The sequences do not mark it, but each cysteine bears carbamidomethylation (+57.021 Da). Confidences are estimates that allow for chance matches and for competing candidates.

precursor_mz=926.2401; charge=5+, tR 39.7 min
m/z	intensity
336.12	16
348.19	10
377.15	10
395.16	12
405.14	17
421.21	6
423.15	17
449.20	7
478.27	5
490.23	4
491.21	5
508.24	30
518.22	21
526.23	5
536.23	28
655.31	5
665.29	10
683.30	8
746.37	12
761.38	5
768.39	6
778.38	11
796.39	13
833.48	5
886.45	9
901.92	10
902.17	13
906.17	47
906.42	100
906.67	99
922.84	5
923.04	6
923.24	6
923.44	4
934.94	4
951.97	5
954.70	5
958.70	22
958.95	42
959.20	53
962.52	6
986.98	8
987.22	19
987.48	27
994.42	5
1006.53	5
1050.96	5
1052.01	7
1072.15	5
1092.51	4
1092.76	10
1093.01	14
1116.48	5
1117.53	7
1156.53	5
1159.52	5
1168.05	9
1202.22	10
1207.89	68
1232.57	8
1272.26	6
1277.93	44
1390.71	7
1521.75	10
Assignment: FLSN[+0.9840]GYIPIPGQQDKDNFQETMEAMHIMGFSHEEILSMLK
Est. probability: 90%
Formula: C205H312N50O64S4
Bond coverage: 16 of 39
Protein match: Myosin-10 (MYH10, P35580)
Taxon: Homo sapiens
Neutral mass: 4626.164 Da
Order taken from the database: F1-S3, N4-Y6, P8-I9, P10-G11, Q12-Q19, E23-A24, H26-I27, G29-H32, E34-L36, S37-K40
Peak annotations: y4 (478.27), y7 +EIL (833.48), y8 +E (962.52), y12 (1390.71), y13 +M (1521.75), y13²⁺ (761.38), y15²⁺ +HI (886.45), y16²⁺ +M (951.97), y18²⁺ +EA (1052.01), y19²⁺ +M (1117.53), y20²⁺ +T (1168.05), y21²⁺ +E (1232.57), y29³⁺ (1156.53), y31³⁺ +PG (1207.89), y33³⁺ +PI (1277.93), b3 +FLS (348.19), b6 +N[+0.9840]GY (683.30), b7 +I (796.39), b9 +PI (1006.53), b6-H2O (665.29), b7-H2O (778.38), a6 (655.31), a7 (768.39), precursor-NH3⁵⁺ (922.84), int. N[+0.9840]GY (336.12), int. DNF (377.15), int. SN[+0.9840]GY (423.15), int. N[+0.9840]GYI (449.20), int. PGQQD (526.23), precursor-NH3⁵⁺+i (923.04), precursor-NH3⁵⁺+2i (923.24), precursor-NH3⁵⁺+3i (923.44)

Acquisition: Organism: Homo sapiens. Experimental condition: strain: HEK293T; material: cells; treatment: control immunoprecipitation. Digested with trypsin. The technique used to fragment the peptides was HCD.